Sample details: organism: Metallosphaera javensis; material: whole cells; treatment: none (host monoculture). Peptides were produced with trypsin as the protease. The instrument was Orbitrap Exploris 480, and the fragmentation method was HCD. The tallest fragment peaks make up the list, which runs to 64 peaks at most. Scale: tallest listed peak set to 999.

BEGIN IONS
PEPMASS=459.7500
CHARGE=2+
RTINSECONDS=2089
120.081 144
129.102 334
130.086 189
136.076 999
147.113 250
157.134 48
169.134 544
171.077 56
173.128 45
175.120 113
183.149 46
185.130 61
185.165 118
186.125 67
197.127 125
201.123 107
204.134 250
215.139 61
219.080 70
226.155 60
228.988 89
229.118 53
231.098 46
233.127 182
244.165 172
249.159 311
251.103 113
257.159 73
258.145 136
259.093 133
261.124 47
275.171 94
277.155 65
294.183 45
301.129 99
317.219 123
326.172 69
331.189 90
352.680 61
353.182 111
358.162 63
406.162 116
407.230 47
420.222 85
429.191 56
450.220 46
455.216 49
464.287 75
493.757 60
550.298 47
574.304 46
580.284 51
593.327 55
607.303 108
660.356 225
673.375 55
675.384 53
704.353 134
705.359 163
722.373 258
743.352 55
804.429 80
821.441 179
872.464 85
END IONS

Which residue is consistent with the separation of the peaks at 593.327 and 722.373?
The residue mass of glutamate (E) is 129.043, which matches the gap of 129.046.

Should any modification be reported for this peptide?
The answer is no.

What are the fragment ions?
- a2, 169.13
- y1-18, 129.10
- y6, 722.37
- y1, 147.11
- y2, 204.13
- y1-17, 130.09
- y7, 821.44
- imm F, 120.08
- y6-18, 704.35
- b2, 197.13
- y3, 317.22
- internal-EEF, 406.16
- y4, 464.29
- b3, 326.17
- y2-18, 186.13
- internal-VEE, 358.16
- y6-18^2+, 352.68
- y5, 593.33
- b4, 455.22

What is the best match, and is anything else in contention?
1. PVEEFLGK (prob. 99%)

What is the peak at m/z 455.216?
The m/z 455.216 peak is b4, meaning the first 4 residues (PVEE), charge 1+.

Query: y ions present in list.
y1, y2, y3, y4, y5, y6 and y7.

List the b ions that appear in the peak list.
b2, b3 and b4.

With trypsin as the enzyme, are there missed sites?
None present.